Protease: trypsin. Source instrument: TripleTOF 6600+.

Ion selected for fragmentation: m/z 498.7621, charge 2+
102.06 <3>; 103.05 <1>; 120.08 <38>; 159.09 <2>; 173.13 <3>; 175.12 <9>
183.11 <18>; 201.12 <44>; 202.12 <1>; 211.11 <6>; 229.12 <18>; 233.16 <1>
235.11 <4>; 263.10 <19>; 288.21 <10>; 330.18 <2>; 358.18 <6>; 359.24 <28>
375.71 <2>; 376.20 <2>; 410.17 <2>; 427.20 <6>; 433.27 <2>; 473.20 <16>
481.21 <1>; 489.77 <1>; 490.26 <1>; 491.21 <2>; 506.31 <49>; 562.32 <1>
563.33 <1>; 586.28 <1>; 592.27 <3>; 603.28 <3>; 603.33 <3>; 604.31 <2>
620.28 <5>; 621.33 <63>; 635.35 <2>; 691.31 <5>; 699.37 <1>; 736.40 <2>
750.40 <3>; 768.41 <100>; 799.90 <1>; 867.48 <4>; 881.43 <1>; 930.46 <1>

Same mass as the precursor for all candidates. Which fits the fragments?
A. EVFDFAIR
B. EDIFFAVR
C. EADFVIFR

Option A, EVFDFAIR.

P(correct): 99%
Assigned peaks:
  175.12 y1
  288.21 y2
  359.24 y3
  506.31 y4
  621.33 y5
  768.41 y6
  867.48 y7
  229.12 b2
  491.21 b4
  603.33 y5-H2O
  604.31 y5-NH3
  750.40 y6-H2O
  375.71 y6-H2O^2
  376.20 y6-NH3^2
  211.11 b2-H2O
  358.18 b3-H2O
  473.20 b4-H2O
  620.28 b5-H2O
  691.31 b6-H2O
  102.06 a1
  201.12 a2
  235.11 int FD-CO
  263.10 int FD
  481.21 int FDFA
  120.08 immonium F